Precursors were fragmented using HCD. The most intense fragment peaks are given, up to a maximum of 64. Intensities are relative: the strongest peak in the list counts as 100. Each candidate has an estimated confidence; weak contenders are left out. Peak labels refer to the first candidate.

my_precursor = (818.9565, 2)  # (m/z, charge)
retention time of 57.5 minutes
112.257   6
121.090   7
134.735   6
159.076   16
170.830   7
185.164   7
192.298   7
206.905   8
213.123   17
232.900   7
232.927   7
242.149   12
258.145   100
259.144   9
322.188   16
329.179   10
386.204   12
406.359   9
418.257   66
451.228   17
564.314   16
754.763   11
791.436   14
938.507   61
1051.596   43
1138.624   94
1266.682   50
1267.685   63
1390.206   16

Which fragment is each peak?
mz,ion
322.188,y2+ +FR
451.228,y3+ +E
564.314,y4+ +L
791.436,y6+ +NL
938.507,y7+ +F
1051.596,y8+ +L
1138.624,y9+ +S
1266.682,y10+ +Q
159.076,b2+ +SA
258.145,b3+ +V
242.149,IQ internal
329.179,IQS internal
1267.685,y10+ M+1

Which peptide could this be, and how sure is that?
* SAVIQSLFNLLEFR, probability 99%